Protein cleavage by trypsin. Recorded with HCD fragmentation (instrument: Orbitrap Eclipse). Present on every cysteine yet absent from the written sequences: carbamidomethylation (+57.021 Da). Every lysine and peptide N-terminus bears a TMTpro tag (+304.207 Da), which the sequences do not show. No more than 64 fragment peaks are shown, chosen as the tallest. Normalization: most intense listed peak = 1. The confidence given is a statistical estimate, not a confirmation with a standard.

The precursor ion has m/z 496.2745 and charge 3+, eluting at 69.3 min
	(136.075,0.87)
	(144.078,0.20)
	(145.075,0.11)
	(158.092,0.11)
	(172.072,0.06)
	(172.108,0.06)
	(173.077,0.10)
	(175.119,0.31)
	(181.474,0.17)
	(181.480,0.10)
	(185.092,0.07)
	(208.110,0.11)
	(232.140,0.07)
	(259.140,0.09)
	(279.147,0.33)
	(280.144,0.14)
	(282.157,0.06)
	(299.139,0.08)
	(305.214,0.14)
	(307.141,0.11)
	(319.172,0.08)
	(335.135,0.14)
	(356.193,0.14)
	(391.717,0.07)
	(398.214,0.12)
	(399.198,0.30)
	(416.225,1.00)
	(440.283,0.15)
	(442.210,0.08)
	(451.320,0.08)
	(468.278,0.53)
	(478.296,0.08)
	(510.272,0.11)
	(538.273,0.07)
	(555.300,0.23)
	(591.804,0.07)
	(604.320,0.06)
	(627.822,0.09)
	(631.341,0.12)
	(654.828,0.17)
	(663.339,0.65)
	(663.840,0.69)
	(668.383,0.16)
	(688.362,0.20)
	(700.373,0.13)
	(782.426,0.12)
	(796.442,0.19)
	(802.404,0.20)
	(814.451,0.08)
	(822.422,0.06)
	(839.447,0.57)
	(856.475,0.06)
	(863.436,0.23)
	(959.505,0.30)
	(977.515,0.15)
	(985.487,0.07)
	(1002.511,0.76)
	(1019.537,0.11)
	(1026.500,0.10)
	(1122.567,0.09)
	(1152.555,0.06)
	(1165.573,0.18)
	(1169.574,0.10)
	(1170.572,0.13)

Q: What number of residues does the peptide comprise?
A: 10 residues.

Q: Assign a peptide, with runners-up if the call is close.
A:
1. YYGNIRPSGR, 0.99

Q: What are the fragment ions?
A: 416.225 (y4) | 136.075 (Y immonium) | 1002.511 (y9-NH3) | 839.447 (y8-NH3) | 468.278 (b1) | 175.119 (y1) | 399.198 (y4-NH3) | 555.300 (y5-NH3) | 688.362 (b3) | 144.078 (internal GN-CO) | 802.404 (b4) | 668.383 (y6-NH3) | 440.283 (a1) | 335.135 (internal YGN) | 305.214 (tag ion) | 631.341 (b2) | 782.426 (y7-NH3) | 398.214 (y4-H2O) | 1019.537 (y9) | 510.272 (y9(2+)) | 158.092 (y1-NH3) | 319.172 (y3) | 232.140 (y2) | 185.092 (internal PS) | 391.717 (y7-NH3(2+)) | 856.475 (y8) | 172.072 (internal GN)

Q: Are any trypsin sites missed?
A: Missed sites: 0.